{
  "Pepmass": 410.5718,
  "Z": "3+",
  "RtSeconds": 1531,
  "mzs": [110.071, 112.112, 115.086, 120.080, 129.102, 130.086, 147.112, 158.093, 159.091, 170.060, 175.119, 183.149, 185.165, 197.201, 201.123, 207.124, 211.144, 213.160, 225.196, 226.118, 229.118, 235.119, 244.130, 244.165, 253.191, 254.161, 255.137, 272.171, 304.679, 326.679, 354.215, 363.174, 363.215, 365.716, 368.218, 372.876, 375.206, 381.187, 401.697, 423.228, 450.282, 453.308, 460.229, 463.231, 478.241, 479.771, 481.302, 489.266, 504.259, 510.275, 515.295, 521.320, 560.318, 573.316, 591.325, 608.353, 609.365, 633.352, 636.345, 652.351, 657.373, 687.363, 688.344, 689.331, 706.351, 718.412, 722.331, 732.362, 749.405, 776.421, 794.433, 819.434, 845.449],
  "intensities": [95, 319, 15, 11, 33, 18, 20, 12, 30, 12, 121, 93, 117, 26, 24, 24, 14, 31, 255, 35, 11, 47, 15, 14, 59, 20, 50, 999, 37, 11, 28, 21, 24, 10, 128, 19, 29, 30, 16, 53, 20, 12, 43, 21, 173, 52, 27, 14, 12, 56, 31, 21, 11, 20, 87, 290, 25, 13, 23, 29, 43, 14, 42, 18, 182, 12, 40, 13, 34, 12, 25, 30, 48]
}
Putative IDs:
* [+26.0157]-ILDLPHKDPR, probable
Explained intensity: 62%
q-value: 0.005
Protein match: Glyceraldehyde-3-phosphate dehydrogenase (Amuc_1417, B2UKW7)
Protein positions: 186-195
Residues whose order the peaks leave open: I1-L2, K7-D8
Assignments: 272.171 [y2], 112.112 [a1], 225.196 [a2], 478.241 [internal PHKD], 368.218 [b3], 175.119 [y1], 110.071 [H immonium], 183.149 [internal LP-28], 253.191 [b2], 479.771 [b8^2], 235.119 [internal PH], 749.405 [y6], 515.295 [y4], 381.187 [internal HKD], 652.351 [y5], 375.206 [y6^2], 481.302 [b4], 201.123 [internal LD-28], 207.124 [internal PH-28], 363.215 [internal PHK], 463.231 [internal DLPH], 254.161 [y2-18], 244.130 [internal KD], 489.266 [y8^2], 211.144 [internal LP], 453.308 [a4], 158.093 [y1-17], 229.118 [internal LD], 326.679 [y5^2]

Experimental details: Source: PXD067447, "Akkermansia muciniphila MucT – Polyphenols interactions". This one is from Akkermansia muciniphila ATCC BAA-835. Experimental condition: strain: MucT (ATCC BAA-835); material: cells; medium: basal medium; treatment: vehicle control; time: 21 h. Proteins were digested with trypsin. The instrument in this experiment was Orbitrap Exploris 480; ions were fragmented by HCD.